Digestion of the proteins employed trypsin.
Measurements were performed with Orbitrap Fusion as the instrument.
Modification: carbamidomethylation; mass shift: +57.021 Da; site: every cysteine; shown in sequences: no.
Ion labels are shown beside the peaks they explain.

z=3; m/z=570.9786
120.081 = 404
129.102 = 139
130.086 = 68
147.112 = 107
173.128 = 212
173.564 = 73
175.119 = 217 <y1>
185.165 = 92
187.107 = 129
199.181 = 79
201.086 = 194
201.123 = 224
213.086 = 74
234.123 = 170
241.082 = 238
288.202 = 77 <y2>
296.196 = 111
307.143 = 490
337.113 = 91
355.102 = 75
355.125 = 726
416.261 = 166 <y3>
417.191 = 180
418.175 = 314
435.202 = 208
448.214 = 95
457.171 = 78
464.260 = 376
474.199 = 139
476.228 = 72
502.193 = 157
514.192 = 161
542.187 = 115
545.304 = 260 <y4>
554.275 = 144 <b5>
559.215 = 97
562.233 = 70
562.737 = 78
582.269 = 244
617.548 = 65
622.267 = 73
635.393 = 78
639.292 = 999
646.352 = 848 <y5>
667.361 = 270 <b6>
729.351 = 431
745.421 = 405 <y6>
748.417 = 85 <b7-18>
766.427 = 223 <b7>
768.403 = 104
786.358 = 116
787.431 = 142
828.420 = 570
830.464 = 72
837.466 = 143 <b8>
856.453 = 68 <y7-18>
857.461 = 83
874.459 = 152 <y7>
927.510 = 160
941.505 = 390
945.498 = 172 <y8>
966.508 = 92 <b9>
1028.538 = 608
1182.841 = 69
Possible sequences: {"MAHTLLVAEVTEQLR": "confident"}
Molecular formula: C74H127N21O23S
Error: +0.3 ppm
Cleavages seen: 10 of 14
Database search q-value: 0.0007
Measured neutral mass: 1709.914 Da
Residues the ladder does not order: M1-L5